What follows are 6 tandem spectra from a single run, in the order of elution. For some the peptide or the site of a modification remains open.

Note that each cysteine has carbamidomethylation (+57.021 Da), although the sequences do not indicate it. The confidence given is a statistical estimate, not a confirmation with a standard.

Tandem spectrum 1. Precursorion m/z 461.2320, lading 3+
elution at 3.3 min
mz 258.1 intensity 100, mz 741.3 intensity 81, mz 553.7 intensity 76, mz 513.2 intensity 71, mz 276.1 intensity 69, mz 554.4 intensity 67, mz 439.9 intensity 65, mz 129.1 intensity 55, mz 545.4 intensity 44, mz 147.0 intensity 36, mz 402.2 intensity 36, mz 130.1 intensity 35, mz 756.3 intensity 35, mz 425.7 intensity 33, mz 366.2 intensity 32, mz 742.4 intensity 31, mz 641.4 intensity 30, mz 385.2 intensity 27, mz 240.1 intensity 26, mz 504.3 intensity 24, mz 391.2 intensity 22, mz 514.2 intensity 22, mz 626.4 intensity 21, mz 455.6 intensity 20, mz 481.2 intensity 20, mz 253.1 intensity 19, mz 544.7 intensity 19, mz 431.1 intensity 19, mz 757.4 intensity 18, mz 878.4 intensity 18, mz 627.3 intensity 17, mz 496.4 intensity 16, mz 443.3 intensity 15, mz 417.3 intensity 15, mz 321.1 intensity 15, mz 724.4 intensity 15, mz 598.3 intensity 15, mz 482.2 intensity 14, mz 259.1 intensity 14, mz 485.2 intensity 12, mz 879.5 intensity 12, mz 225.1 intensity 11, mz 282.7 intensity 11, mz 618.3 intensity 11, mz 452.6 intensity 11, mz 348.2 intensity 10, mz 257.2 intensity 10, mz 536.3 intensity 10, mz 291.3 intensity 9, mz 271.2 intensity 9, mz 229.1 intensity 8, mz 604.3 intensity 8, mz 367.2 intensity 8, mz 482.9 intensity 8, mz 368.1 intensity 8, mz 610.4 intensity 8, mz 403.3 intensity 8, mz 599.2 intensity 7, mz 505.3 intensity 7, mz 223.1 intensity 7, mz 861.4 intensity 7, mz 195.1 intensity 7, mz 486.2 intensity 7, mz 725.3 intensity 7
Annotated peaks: y1 147.0; y2 276.1; y3 391.2; y4 504.3; y5 641.4; y5^2 321.1; y6 756.3; b2 271.2; b3 385.2; b4 513.2; b4^2 257.2; b5 626.4; b6 741.3; b7 878.4; b7^2 439.9; b8^2 496.4; b9^2 553.7; b10^2 618.3; b7-17 861.4; b9-18^2 544.7; a4 485.2; a1 or y1-18 129.1; y4 isotope 505.3; b4 isotope 514.2; b6 isotope 742.4; y6 isotope 757.4; b7 isotope 879.5
Peptide: RNNQIDHIDEK (confidence 0.99)
Elemental formula: C56H92N20O21
Stretches of unproven order: R1-N2

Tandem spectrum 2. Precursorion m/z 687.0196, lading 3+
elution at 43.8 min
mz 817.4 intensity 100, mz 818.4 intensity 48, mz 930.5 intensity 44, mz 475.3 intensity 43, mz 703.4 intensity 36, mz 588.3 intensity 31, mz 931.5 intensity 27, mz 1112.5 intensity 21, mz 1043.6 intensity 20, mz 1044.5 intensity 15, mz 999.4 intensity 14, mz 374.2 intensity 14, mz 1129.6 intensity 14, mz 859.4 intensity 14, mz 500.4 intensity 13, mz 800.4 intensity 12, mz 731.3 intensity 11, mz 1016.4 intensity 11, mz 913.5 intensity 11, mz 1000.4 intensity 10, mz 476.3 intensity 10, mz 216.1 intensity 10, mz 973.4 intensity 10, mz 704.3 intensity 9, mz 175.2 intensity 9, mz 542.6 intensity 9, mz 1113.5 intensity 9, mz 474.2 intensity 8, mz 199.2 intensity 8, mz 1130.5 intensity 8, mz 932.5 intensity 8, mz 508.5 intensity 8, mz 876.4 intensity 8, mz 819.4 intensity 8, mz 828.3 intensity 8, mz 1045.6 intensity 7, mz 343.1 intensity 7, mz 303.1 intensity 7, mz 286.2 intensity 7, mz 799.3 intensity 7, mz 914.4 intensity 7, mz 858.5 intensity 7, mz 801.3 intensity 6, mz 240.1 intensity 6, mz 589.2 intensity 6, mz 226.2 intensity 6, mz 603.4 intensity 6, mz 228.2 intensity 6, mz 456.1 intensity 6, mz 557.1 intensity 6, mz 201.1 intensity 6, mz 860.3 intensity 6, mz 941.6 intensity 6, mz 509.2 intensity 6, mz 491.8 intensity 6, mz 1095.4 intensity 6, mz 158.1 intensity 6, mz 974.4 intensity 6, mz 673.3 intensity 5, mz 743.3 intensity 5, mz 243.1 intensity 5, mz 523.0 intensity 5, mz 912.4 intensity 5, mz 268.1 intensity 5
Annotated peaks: y1 175.2; y2 303.1; y3 374.2; y4 475.3; y5 588.3; y6 703.4; y7 817.4; y8 930.5; y9 1043.6; b2 216.1; b4 474.2; b5 603.4; b6 731.3; b8 1016.4; b9 1129.6; y1-17 158.1; y7-18 799.3; y7-17 800.4; b2-17 199.2; b8-17 999.4; b9-17 1112.5; y8-17 or y15-18^2 913.5; y4 isotope 476.3; y5 isotope 589.2; y6 isotope 704.3; y7-17 isotope 801.3; y7 isotope 818.4; y8 isotope 931.5; b8-17 isotope 1000.4; y9 isotope 1044.5; b9-17 isotope 1113.5; b9 isotope 1130.5
Peptide: SKEEEQQ(deam)RLINDLTAQR (confidence 0.50); alternatively SKEEEQQRLIN(deam)DLTAQR (confidence 0.25); alternatively SKEEEQ(deam)QRLINDLTAQR (confidence 0.15)

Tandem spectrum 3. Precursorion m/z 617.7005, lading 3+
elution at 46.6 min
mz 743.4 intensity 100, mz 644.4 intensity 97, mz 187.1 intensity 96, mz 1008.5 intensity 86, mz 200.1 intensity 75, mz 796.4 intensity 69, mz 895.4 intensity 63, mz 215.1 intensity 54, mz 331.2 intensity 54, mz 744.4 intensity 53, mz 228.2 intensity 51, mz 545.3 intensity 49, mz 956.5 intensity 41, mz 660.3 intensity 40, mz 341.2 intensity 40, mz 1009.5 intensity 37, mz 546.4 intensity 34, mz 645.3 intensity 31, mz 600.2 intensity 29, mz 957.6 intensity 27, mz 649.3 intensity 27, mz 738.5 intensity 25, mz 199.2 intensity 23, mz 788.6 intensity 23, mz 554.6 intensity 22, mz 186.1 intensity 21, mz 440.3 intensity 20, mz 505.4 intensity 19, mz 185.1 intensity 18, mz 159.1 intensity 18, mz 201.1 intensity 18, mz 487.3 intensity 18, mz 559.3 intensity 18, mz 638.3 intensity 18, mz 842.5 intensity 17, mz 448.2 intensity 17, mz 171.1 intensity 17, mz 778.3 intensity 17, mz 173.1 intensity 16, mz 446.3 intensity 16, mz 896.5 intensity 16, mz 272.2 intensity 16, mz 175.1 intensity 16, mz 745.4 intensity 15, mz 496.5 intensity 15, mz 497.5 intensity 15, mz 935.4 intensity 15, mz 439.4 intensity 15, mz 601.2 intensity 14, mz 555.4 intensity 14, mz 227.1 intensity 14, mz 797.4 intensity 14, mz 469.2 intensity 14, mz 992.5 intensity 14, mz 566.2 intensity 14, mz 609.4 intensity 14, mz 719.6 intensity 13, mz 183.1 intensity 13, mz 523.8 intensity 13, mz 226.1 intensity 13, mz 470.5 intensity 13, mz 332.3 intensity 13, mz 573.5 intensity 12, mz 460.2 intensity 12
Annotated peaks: y1 175.1; y3 331.2; y4 446.3; y5 545.3; y6 644.4; y7 743.4; y8 842.5; y9 956.5; y13^2 719.6; b2 215.1; b7 738.5; b8 895.4; b8^2 448.2; b9^2 505.4; b8-18^2 439.4; a2 187.1; y6 isotope 645.3; y7 isotope 744.4; b8 isotope 896.5; y9 isotope 957.6
Peptide: TLAKPNIR(cit)NVVVVDGVR (confidence 0.98)
Elemental formula: C81H143N25O24
Stretches of unproven order: T1-L2, A3-K4, P5-I7, G15-V16

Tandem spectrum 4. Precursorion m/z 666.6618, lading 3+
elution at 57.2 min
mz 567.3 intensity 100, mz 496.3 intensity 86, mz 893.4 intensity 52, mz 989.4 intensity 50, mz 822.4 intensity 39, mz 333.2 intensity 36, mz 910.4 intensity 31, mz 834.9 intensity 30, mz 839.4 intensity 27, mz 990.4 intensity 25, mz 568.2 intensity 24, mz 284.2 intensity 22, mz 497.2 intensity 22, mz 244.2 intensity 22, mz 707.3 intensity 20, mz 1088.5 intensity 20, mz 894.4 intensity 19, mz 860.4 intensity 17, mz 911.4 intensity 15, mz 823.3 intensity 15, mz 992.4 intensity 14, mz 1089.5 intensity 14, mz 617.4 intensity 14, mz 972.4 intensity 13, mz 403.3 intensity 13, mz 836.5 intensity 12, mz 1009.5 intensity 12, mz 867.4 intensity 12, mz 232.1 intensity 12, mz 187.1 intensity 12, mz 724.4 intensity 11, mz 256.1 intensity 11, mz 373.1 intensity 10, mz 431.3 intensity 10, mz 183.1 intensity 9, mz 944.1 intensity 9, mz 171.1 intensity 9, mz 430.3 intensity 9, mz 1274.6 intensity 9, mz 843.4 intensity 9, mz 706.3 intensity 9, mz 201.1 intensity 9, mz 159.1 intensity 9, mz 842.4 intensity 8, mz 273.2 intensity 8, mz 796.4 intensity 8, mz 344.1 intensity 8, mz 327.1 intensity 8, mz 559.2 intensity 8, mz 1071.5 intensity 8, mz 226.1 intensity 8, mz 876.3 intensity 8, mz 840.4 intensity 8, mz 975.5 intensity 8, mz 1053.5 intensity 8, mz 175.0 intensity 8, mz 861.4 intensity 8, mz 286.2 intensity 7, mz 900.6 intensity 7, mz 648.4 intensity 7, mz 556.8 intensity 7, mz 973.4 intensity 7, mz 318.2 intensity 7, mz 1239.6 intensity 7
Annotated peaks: y1 175.0; y2 232.1; y3 333.2; y4 496.3; y5 567.3; y6 724.4; y7 839.4; y8 910.4; y9 1009.5; b2 171.1; b3 284.2; b4 431.3; b6 617.4; b8 860.4; b9 989.4; b10 1088.5; b12 1274.6; y6-18 706.3; y7-17 822.4; y8-17 893.4; y9-17 992.4; b8-18 842.4; b8-17 843.4; b9-17 972.4; b10-17 1071.5; a3 256.1; a4 403.3; y6-17 or b13-18^2 707.3; y4 isotope 497.2; y5 isotope 568.2; y7-17 isotope 823.3; y7 isotope 840.4; b8 isotope 861.4; y8-17 isotope 894.4; y8 isotope 911.4; b9-17 isotope 973.4; b9 isotope 990.4; b10 isotope 1089.5
Peptide: IGIFGENEEVADR(cit)AYTGR (confidence 0.90)
Elemental formula: C86H132N24O31
Stretches of unproven order: I1-G2, G5-E6, N7-E8

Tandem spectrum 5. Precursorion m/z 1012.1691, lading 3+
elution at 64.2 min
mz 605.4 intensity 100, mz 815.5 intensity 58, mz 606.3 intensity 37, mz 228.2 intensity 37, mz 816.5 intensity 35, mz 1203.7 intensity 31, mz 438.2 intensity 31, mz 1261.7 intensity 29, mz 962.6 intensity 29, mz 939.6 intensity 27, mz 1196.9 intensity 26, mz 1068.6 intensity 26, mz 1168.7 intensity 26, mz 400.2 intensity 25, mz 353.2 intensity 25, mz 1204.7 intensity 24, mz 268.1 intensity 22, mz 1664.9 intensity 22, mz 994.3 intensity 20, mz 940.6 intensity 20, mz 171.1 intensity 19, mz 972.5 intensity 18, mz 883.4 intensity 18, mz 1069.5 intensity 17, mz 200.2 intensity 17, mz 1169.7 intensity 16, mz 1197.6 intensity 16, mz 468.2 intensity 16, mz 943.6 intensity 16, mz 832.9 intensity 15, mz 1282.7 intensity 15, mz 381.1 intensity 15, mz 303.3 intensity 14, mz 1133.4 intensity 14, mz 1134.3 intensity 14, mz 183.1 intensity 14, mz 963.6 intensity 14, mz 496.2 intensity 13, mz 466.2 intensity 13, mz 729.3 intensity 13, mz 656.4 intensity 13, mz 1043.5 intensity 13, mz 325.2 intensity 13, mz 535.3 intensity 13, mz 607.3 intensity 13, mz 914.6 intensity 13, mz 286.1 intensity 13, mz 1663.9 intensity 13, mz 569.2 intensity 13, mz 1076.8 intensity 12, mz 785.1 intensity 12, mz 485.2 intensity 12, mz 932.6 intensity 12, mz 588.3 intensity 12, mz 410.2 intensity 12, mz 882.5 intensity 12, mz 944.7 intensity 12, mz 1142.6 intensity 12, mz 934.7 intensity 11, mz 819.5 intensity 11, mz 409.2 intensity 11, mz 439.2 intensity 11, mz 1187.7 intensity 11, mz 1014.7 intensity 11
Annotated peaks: y7 656.4; y9 882.5; y10 939.6; y11 1068.6; y13 1282.7; y17 1664.9; y17^2 832.9; y21^2 1076.8; y23^2 1168.7; y24^2 1197.6; y25^2 1261.7; b3 286.1; b4 400.2; b9 883.4; b18^2 934.7; b3-18 268.1; b5-17 496.2; y10 isotope 940.6; y11 isotope 1069.5
Peptide: GDINIEGPSMNIEGPDLN(deam)VEGPEGGLKGPK (confidence 0.60); alternatively GDINIEGPSMNIEGPDLNVEGPEGGLKGPK as its M+1 isotope (confidence 0.05)

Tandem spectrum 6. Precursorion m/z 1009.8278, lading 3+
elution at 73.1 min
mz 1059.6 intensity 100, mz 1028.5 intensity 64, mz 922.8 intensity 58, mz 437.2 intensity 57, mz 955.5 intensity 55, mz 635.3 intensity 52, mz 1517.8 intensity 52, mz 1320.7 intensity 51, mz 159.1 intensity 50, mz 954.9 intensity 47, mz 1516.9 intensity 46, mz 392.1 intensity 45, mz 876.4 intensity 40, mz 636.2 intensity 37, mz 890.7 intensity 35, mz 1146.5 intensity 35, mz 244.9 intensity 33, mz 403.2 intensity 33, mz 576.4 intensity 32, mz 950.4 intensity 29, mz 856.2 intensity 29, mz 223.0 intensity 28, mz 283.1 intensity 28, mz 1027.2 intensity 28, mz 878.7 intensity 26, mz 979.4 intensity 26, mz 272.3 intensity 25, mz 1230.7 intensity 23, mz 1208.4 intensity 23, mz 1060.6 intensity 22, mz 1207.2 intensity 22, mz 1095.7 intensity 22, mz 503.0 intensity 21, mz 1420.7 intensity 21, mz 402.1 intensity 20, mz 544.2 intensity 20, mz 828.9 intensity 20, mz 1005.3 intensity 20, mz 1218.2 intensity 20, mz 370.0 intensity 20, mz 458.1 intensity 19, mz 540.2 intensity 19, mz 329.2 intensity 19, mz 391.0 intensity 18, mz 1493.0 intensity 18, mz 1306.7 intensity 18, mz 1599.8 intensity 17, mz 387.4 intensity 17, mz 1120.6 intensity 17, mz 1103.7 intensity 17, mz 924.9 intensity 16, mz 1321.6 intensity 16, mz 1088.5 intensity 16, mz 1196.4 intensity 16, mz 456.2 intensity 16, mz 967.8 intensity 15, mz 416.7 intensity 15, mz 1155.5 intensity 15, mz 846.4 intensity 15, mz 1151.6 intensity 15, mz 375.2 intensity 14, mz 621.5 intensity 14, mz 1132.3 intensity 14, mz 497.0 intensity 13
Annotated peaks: y3 375.2; y5 635.3; y7 876.4; y11 1320.7; y13 1516.9; y18^2 1059.6; y21^2 1196.4; b3 437.2; y22-18^2 1230.7; a2 223.0; a9 979.4; y16^2 or b17^2 954.9; y9 or b10 1120.6; imm(W) 159.1; y11 isotope 1321.6; y13 isotope 1517.8
Peptide: SYWLSTTAPLPM(ox)M(ox)PVAEDEIKPYISR (confidence 0.15); alternatively SYWLSTTAPLP(ox)M(ox)MPVAEDEIKPYISR (confidence 0.10); alternatively SYWLSTTAPLP(ox)MM(ox)PVAEDEIKPYISR (confidence 0.10)

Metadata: Derived from Homo sapiens. Recorded for this sample: material: skeletal muscle biopsy; clinical group: healthy (no neuromuscular disorder); extract: whole tissue protein lysate, tryptic digest. Digestion enzyme: trypsin. Peptides were fragmented with HCD and the spectra were recorded on Orbitrap Fusion Lumos. Fragment tolerance: 0.5 m/z.